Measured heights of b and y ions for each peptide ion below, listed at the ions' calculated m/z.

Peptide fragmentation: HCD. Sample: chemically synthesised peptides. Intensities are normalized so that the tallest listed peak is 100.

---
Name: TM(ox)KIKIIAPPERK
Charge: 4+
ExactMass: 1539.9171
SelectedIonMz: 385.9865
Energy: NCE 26
masses: [923.567, 915.570, 844.532, 810.483, 731.448, 697.399, 626.362, 619.862, 618.364, 582.877, 529.309, 526.335, 506.815, 490.269, 480.630, 465.611, 462.287, 458.288, 432.257, 431.619, 422.770, 405.745, 388.920, 377.185, 366.228, 351.226, 349.203, 338.212, 313.685, 309.686, 308.527, 305.861, 303.214, 282.182, 270.833, 265.158, 249.090, 209.459, 152.111, 147.113]
heights: [1, 1, 1, 1, 1, 6, 17, 1, 2, 1, 56, 1, 2, 5, 8, 1, 6, 43, 14, 12, 9, 12, 3, 3, 11, 5, 26, 1, 100, 6, 8, 1, 6, 1, 2, 5, 11, 1, 14, 3]
ion: ["y8", "b8", "b7", "y7", "b6", "y6", "y5", "b11²⁺", "b5", "y10²⁺", "y4", "y9²⁺", "b9²⁺", "b4", "y12³⁺", "b12³⁺", "y8²⁺", "b8²⁺", "y3", "y11³⁺", "b7²⁺", "y7²⁺", "y10³⁺", "b3", "b6²⁺", "y9³⁺", "y6²⁺", "b9³⁺", "y5²⁺", "b5²⁺", "y8³⁺", "b8³⁺", "y2", "b7³⁺", "y7³⁺", "y4²⁺", "b2", "y5³⁺", "y2²⁺", "y1"]

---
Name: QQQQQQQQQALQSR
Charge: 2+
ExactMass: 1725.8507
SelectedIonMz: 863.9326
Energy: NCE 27
masses: [1470.741, 1342.682, 1214.624, 1086.565, 958.506, 830.448, 735.874, 702.389, 641.300, 574.331, 513.242, 503.294, 390.210, 385.183, 262.151, 257.124, 175.119]
heights: [47, 36, 91, 73, 71, 77, 29, 69, 31, 84, 36, 68, 100, 42, 65, 63, 22]
ion: ["y12", "y11", "y10", "y9", "y8", "y7", "y12²⁺", "y6", "b5", "y5", "b4", "y4", "y3", "b3", "y2", "b2", "y1"]

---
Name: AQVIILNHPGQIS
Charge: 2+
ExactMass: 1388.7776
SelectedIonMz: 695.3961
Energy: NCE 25
masses: [1190.689, 1171.658, 1091.621, 1043.600, 986.578, 978.537, 889.525, 865.453, 752.369, 659.878, 642.875, 638.424, 638.326, 595.848, 586.333, 546.314, 525.340, 501.267, 493.793, 489.772, 412.255, 347.193, 299.171, 219.134, 200.103, 110.071, 106.050]
heights: [36, 7, 54, 1, 4, 63, 6, 46, 27, 1, 5, 6, 9, 2, 9, 1, 19, 20, 1, 2, 42, 1, 86, 9, 100, 1, 1]
ion: ["y11", "b11", "y10", "b10", "b9", "y9", "b8", "y8", "y7", "y12²⁺", "b12²⁺", "b6", "y6", "y11²⁺", "b11²⁺", "y10²⁺", "b5", "y5", "b9²⁺", "y9²⁺", "b4", "y3", "b3", "y2", "b2", "imm(H)", "y1"]

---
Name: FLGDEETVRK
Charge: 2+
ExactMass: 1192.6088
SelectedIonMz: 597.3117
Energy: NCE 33
masses: [1046.548, 933.464, 876.442, 761.415, 632.373, 523.777, 503.330, 467.235, 438.725, 433.208, 402.282, 381.211, 318.181, 303.214, 261.160, 147.113]
heights: [13, 100, 8, 21, 11, 11, 10, 9, 2, 1, 3, 2, 2, 3, 12, 3]
ion: ["y9", "y8", "y7", "y6", "y5", "y9²⁺", "y4", "y8²⁺", "y7²⁺", "b4", "y3", "y6²⁺", "b3", "y2", "b2", "y1"]